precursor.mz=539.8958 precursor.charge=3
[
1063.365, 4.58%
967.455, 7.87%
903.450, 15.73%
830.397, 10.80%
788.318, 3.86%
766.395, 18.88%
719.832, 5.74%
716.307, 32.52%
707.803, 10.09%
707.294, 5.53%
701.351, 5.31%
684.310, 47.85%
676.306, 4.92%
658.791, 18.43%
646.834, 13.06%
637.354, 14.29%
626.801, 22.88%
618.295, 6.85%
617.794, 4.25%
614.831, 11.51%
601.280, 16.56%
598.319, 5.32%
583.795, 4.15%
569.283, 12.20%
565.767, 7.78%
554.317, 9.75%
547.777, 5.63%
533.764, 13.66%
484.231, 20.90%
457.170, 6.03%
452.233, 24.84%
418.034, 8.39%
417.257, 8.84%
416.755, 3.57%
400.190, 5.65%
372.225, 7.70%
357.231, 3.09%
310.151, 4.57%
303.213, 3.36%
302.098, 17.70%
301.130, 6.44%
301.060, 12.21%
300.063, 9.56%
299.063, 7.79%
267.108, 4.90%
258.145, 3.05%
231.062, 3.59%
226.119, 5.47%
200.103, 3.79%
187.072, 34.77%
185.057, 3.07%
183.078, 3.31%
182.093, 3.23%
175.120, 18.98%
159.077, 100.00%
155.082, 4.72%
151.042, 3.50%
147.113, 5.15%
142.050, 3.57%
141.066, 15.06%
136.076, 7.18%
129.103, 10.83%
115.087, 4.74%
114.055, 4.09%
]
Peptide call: DADDAYHEM[Oxidation]HNKR, secure, 99%
Modified residues: oxidation on M9
Monoisotopic mass: 1616.6638 Da
Intensity explained: 66%
Protein match: RRM domain-containing protein (FUG_LOCUS179159, A0A2H3GV07)
Protein's organism: Gibberella zeae
Neutral mass: 1616.666 Da
Ion assignments:
[
1063.365, 4.58% ?
967.455, 7.87% y7
903.450, 15.73% y7-64
830.397, 10.80% y6
788.318, 3.86% ?
766.395, 18.88% y6-64
719.832, 5.74% ?
716.307, 32.52% y11^2
707.803, 10.09% ?
707.294, 5.53% ?
701.351, 5.31% y5
684.310, 47.85% y11-64^2
676.306, 4.92% ?
658.791, 18.43% y10^2
646.834, 13.06% ?
637.354, 14.29% y5-64
626.801, 22.88% ?
618.295, 6.85% ?
617.794, 4.25% ?
614.831, 11.51% ?
601.280, 16.56% y9^2
598.319, 5.32% ?
583.795, 4.15% ?
569.283, 12.20% y9-64^2
565.767, 7.78% y8^2
554.317, 9.75% y4
547.777, 5.63% ?
533.764, 13.66% y8-64^2
484.231, 20.90% y7^2
457.170, 6.03% ?
452.233, 24.84% y7-64^2
418.034, 8.39% ?
417.257, 8.84% y3
416.755, 3.57% ?
400.190, 5.65% ?
372.225, 7.70% ?
357.231, 3.09% ?
310.151, 4.57% ?
303.213, 3.36% y2
302.098, 17.70% b3
301.130, 6.44% int. YH
301.060, 12.21% ?
300.063, 9.56% ?
299.063, 7.79% ?
267.108, 4.90% int. HE
258.145, 3.05% ?
231.062, 3.59% int. DD
226.119, 5.47% ?
200.103, 3.79% ?
187.072, 34.77% b2
185.057, 3.07% ?
183.078, 3.31% ?
182.093, 3.23% ?
175.120, 18.98% y1
159.077, 100.00% a2
155.082, 4.72% ?
151.042, 3.50% ?
147.113, 5.15% ?
142.050, 3.57% ?
141.066, 15.06% ?
136.076, 7.18% Imm-Y
129.103, 10.83% ?
115.087, 4.74% ?
114.055, 4.09% ?
]

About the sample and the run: Sampled organism(s): Fusarium graminearum. The study characterises heat shock-induced stress granule-like structures in the wheat pathogen Fusarium graminearum, using purification followed by RNA-seq and proteomics. Proteins in the stress granule-enriched fraction were compared with whole-cell lysate under heat shock to find putative stress granule components, such as the mRNA export factor FgYra1. Recorded for this sample: extract: stress granule-enriched fraction. Protein digestion was performed with trypsin. Data were collected on Q Exactive.